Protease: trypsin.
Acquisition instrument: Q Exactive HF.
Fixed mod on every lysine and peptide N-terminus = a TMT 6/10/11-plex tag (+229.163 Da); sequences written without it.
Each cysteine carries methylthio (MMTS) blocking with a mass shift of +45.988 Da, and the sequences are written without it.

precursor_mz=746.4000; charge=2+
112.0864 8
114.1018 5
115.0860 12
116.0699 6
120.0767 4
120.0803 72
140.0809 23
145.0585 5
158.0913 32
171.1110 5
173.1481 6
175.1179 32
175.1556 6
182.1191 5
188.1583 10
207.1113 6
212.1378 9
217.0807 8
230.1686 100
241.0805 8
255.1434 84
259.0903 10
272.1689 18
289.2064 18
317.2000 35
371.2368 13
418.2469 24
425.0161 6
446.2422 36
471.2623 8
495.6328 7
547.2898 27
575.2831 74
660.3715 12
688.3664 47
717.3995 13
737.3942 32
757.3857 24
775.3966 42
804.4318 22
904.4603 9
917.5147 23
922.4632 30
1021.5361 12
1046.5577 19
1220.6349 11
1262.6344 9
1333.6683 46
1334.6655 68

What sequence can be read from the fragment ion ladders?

Since the precursor at m/z 746.4000 has charge 2+, its neutral mass is 1490.785 Da.

The y-ion series, read from the C-terminus, with a start of 19.018 (water plus a proton):
y1 175.1179: +156.1001 = R
y2 272.1689: +97.0510 = P
y ion 471.2623: +199.0934 = maybe A + Q; order not shown
y ion 717.3995: +246.1372 = maybe F + V; order not shown
y ion 804.4318: +87.0323 = S
y ion 917.5147: +113.0829 = L/I
y ion 1046.5577: +129.0430 = E
Final y -> MH+: 445.24 = maybe D + T, or E + S, after taking off the terminal +229.16; order not shown

For the b series, read from the N-terminus and start from a proton (1.007):
b1 317.2000: +316.1927 = S with the terminal +229.16
b2 446.2422: +129.0422 = E
b3 575.2831: +129.0409 = E
b4 688.3664: +113.0833 = L/I
b5 775.3966: +87.0302 = S
b6 922.4632: +147.0666 = F
b7 1021.5361: +99.0729 = V
b ion 1220.6349: +199.0988 = maybe A + Q; order not shown
Gap between the last b ion and the whole peptide (MH+, less water): 253.15 = maybe P + R; order not shown

Partial sequence: SEELSFV[199.0988]PR. L stands for leucine or isoleucine, which have the same mass.

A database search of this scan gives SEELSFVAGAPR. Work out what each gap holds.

AGA weighs 199.096, for the gap of 199.0988.
Whole peptide: calculated 1490.793 Da, measured 1490.785.

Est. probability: 99%
Matched peaks: 230.1686 whole tag | 255.1434 y2-NH3+ | 575.2831 b3+ | 120.0803 F immonium | 688.3664 b4+ | 775.3966 b5+ | 446.2422 b2+ | 317.2000 b1+ | 175.1179 y1+ | 737.3942 precursor-H2O++ | 158.0913 y1-NH3+ | 922.4632 b6+ | 547.2898 a3+ | 418.2469 a2+ | 757.3857 b5-H2O+ | 917.5147 y9+ | 804.4318 y8+ | 1046.5577 y10+ | 289.2064 a1+ | 272.1689 y2+ | 717.3995 y7+ | 1021.5361 b7+ | 660.3715 a4+ | 1220.6349 b10+ | 259.0903 int. EE | 904.4603 b6-H2O+ | 112.0864 R-NH3 immonium | 471.2623 y5+ | 241.0805 int. EE-H2O | 171.1110 int. VA